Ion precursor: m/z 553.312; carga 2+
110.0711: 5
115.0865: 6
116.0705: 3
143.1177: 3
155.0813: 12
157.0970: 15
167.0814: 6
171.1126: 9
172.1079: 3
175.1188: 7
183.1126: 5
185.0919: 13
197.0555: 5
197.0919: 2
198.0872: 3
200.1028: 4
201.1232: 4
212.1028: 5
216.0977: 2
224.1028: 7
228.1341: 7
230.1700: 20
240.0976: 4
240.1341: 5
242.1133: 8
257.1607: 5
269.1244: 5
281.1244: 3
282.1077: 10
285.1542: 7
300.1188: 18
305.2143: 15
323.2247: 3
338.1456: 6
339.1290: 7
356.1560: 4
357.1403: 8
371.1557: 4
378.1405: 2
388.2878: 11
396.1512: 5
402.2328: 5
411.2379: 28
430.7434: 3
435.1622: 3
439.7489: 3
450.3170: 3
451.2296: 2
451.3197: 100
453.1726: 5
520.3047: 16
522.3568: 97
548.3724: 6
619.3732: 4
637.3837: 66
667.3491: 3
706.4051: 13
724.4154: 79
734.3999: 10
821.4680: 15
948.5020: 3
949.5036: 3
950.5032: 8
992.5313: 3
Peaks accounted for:
m/z 451.3197: y1 +K[TMTpro]
m/z 522.3568: y2 +A
m/z 637.3837: y3 +D
m/z 724.4154: y4 +S
m/z 821.4680: y5 +P
m/z 411.2379: y5++
m/z 439.7489: y6++ +G
m/z 992.5313: y8 +GG
m/z 171.1126: b2 +LG
m/z 228.1341: b3 +G
m/z 285.1542: b4 +G
m/z 619.3732: y3-H2O
m/z 706.4051: y4-H2O
m/z 402.2328: y5-H2O++
m/z 430.7434: y6-H2O++
m/z 451.2296: b6-H2O
m/z 143.1177: a2
m/z 257.1607: a4
m/z 155.0813: int GP
m/z 157.0970: int PS-CO
m/z 167.0814: int PS-H2O
m/z 185.0919: int PS
m/z 212.1028: int GGP
m/z 224.1028: int GPS-H2O
m/z 242.1133: int GPS
m/z 269.1244: int GGGP
m/z 282.1077: int PSD-H2O
m/z 300.1188: int PSD
m/z 357.1403: int GPSD
m/z 371.1557: int PSDA
m/z 305.2143: whole tag
Rank 1: LGGGPSDAK[TMTpro], 0.99
Chemical formula: C41[13C]7H81N11[15N]2O16
Theoretical neutral mass: 1104.6100 Da
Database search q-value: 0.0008
Organism: Mus musculus
Measured neutral mass: 1104.609 Da

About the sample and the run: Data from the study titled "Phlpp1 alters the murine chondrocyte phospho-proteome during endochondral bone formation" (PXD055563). Derived from Mus musculus. Enzyme: trypsin. Instrument of acquisition: Orbitrap Fusion Lumos.